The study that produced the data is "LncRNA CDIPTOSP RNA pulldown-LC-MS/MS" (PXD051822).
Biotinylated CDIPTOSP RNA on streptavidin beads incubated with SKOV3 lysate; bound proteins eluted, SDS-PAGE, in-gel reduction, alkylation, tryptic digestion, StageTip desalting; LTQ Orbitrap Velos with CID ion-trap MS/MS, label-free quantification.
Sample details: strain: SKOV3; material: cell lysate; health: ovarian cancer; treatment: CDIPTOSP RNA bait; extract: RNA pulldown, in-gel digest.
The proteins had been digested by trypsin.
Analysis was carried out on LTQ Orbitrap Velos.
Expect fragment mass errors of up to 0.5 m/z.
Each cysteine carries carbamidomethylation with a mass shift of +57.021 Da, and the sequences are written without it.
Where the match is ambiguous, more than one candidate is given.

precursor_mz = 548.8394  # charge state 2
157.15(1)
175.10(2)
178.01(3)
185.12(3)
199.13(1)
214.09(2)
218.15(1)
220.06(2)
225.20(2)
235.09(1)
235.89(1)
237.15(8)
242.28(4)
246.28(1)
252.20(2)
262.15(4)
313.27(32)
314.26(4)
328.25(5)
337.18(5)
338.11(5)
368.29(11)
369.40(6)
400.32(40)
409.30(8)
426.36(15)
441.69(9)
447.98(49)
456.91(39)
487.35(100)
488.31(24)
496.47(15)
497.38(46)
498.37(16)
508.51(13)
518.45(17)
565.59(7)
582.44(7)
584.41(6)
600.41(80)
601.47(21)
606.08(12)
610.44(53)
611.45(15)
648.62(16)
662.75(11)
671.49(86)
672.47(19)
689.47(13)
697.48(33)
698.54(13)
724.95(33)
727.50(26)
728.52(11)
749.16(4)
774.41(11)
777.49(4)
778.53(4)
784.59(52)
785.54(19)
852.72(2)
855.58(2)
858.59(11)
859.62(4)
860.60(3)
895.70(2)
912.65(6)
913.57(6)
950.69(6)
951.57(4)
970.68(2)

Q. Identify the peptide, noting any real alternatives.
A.
* RRSLSPKPR (confidence 98%)

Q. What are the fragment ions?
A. y1-H2O (157.15), b2 (313.27), y3 or b3 (400.32), y4 (497.38), y4 13C (498.37), b5-H2O (582.44), y5 (584.41), b5 (600.41), b5 13C (601.47), y6 (697.48), y6 13C (698.54), y7 (784.59), y7 13C (785.54)

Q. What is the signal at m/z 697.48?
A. That's y6 at m/z 697.48, in other words the last 6 residues (LSPKPR), charge 1+.

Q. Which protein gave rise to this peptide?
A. Serine/threonine-protein kinase PRP4 homolog (PRP4K, Q13523), residues 352 to 360.

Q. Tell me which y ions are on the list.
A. y4, y5, y6 and y7.